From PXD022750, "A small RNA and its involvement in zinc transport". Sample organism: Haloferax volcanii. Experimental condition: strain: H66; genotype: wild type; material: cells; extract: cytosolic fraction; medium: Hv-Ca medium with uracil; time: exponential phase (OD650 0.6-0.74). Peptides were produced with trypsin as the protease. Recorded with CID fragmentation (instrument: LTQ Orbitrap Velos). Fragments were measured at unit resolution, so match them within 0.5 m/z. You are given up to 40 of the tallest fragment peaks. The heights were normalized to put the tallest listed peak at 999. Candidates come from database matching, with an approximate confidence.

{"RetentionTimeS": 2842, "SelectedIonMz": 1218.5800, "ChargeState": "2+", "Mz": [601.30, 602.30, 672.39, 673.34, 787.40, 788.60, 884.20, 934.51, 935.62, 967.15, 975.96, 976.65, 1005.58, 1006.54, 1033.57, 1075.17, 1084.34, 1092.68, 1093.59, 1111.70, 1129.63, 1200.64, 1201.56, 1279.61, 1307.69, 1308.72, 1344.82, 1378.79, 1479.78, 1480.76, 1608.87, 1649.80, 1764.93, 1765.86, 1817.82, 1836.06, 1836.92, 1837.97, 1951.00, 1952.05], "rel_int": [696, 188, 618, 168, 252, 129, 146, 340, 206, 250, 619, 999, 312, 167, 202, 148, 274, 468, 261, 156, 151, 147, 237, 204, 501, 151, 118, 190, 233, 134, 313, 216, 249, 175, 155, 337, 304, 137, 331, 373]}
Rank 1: VAVTDPSGTETASQSAFDAPTEVR
Assignment confidence: almost certain
PTMs: none
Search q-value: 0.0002
Observed mass: 2435.145 Da
Order not fixed by the main ion series: V1-V3, P6-S7, G8-T9, S13-Q14, P20-R24
Assigned peaks: 601.30 -> y5; 602.30 -> y5 isotope; 672.39 -> y6; 673.34 -> y6 isotope; 787.40 -> y7; 788.60 -> y7 isotope; 884.20 -> y17²⁺; 934.51 -> y8; 935.62 -> y8 isotope; 967.15 -> y19-H2O²⁺; 975.96 -> y19²⁺; 1005.58 -> y9; 1006.54 -> y9 isotope; 1033.57 -> y20²⁺; 1075.17 -> y21-H2O²⁺; 1084.34 -> y21²⁺; 1092.68 -> y10; 1093.59 -> y10 isotope; 1111.70 -> b12-H2O; 1129.63 -> b12; 1307.69 -> y12; 1308.72 -> y12 isotope; 1344.82 -> b14; 1378.79 -> y13; 1479.78 -> y14; 1480.76 -> y14 isotope; 1608.87 -> y15; 1649.80 -> b17; 1764.93 -> b18; 1765.86 -> b18 isotope; 1817.82 -> b19-H2O; 1836.06 -> b19; 1836.92 -> b19 isotope; 1951.00 -> y19; 1952.05 -> y19 isotope